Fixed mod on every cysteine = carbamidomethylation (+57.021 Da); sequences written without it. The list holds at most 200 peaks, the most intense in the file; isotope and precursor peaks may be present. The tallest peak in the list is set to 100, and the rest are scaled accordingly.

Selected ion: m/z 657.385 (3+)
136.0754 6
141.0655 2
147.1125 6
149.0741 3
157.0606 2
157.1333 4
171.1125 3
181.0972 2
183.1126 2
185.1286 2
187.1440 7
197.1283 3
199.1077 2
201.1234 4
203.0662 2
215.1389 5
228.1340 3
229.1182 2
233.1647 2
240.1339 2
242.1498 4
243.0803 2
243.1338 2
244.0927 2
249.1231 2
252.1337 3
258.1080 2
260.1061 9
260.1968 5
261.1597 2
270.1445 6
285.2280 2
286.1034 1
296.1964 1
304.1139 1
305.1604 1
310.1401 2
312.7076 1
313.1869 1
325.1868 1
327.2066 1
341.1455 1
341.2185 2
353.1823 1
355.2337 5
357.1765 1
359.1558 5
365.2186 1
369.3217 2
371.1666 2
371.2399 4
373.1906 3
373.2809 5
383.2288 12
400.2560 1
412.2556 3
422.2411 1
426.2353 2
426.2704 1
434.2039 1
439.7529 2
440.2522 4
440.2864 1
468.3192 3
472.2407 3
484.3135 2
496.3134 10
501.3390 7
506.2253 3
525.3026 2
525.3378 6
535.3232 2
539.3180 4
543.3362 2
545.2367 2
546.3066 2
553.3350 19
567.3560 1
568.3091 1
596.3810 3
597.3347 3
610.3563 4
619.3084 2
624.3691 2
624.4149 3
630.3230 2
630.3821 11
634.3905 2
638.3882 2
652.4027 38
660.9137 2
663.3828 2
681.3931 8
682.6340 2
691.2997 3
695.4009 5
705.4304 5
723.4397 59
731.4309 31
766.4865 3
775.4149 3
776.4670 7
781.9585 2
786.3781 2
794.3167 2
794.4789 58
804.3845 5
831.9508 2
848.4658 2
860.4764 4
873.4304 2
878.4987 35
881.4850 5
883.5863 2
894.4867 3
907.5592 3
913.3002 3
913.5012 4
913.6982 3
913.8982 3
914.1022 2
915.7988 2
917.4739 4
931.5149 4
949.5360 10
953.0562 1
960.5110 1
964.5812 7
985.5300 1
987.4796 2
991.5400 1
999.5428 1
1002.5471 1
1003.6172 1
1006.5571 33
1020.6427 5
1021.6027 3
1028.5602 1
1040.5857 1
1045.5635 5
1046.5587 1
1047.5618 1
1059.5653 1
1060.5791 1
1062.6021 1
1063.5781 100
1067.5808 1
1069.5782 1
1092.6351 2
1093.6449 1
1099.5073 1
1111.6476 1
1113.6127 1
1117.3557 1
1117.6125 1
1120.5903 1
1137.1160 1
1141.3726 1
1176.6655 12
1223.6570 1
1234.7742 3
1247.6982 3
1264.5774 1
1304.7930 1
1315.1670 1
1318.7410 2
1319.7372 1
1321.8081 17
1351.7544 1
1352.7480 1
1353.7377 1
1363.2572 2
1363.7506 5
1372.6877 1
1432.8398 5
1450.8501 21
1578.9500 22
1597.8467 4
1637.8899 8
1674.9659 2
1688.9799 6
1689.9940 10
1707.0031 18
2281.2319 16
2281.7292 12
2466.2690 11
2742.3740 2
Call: PTALIGVAAIGGAFTEQILK (0.99)
Modifications: none
Calculated mass: 1969.1248 Da
Bond coverage: 18 of 19
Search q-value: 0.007
Order taken from the database: P1-T2
Interpreted peaks: 147.1125 (y1) | 157.1333 (AL-28 internal) | 171.1125 (a2) | 181.0972 (b2-18) | 185.1286 (AL internal) | 187.1440 (y3^2) | 199.1077 (b2) | 228.1340 (GVA internal) | 242.1498 (a3) | 249.1231 (FT internal) | 252.1337 (b3-18) | 258.1080 (EQ internal) | 260.1968 (y2) | 270.1445 (b3) | 313.1869 (AAIG internal) | 341.1455 (TEQ-18 internal) | 341.2185 (IGVA internal) | 355.2337 (a4) | 359.1558 (TEQ internal) | 365.2186 (b4-18) | 373.2809 (y3) | 383.2288 (b4) | 439.7529 (y7^2) | 468.3192 (a5) | 472.2407 (TEQI internal) | 484.3135 (y4-17) | 496.3134 (b5) | 501.3390 (y4) | 506.2253 (FTEQ internal) | 525.3378 (a6) | 535.3232 (b6-18) | 553.3350 (b6) | 630.3821 (y5) | 634.3905 (b7-18) | 652.4027 (b7) | 705.4304 (b8-18) | 723.4397 (b8) | 731.4309 (y6) | 766.4865 (a9) | 776.4670 (b9-18) | 794.4789 (b9) | 878.4987 (y7) | 907.5592 (b10) | 949.5360 (y8) | 964.5812 (b11) | 1006.5571 (y9) | 1021.6027 (b12) | 1045.5635 (y10-18) | 1046.5587 (y10-18+i) | 1047.5618 (y10-18+2i) | 1063.5781 (y10) | 1092.6351 (b13) | 1093.6449 (b13+i) | 1176.6655 (y11) | 1247.6982 (y12) | 1318.7410 (y13) | 1319.7372 (y13+i) | 1597.8467 (b17)

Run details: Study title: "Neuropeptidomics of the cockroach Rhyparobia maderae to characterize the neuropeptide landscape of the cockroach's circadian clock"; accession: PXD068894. Sample conditions: organism: Rhyparobia maderae; material: brain and retrocerebral complex; health: healthy adult male; extract: 50% methanol, 1% formic acid. Protease used: trypsin. Run on Q Exactive Plus.